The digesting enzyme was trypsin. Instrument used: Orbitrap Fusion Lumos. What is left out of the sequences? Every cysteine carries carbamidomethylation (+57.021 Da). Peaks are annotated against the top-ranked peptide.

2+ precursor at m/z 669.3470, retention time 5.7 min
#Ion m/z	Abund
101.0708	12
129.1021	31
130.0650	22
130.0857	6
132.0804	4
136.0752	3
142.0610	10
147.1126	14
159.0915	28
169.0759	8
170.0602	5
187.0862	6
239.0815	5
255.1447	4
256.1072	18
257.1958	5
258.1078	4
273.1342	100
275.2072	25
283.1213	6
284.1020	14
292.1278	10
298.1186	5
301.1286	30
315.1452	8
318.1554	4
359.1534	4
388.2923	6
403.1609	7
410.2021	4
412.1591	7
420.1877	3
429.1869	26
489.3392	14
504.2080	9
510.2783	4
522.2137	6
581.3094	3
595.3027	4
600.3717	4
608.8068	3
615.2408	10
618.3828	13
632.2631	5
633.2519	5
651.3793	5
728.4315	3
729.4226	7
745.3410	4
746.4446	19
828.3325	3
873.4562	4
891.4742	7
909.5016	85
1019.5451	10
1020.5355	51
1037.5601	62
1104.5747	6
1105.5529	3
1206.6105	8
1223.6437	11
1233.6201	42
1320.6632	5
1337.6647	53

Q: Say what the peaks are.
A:
101.07	imm Q
129.10	y1-H2O
130.09	y1-NH3
136.08	imm Y
147.11	y1
159.09	imm W
257.20	y2-H2O
258.11	int. QE
273.13	a2
275.21	y2
283.12	b2-H2O
284.10	b2-NH3
292.13	int. QY
301.13	b2
315.15	int. WQ
359.15	int. QET
388.29	y3
412.16	b3-NH3
420.19	int. QYQ
429.19	b3
489.34	y4
510.28	y8-H2O++
600.37	y5-H2O
618.38	y5
728.43	y6-H2O
746.44	y6
909.50	y7
1019.55	y8-H2O
1020.54	y8-NH3
1037.56	y8
1206.61	y9-NH3
1223.64	y9

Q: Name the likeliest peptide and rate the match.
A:
- NWQYQETIKK, 99%

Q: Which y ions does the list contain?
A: y1, y2, y3, y4, y5, y6, y7, y8 and y9.

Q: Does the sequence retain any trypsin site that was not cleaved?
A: 1, C-terminal to K9.

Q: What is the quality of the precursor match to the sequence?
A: We calculate m/z 669.3461, so the error is +1.4 ppm.

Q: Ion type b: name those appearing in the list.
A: b2 and b3.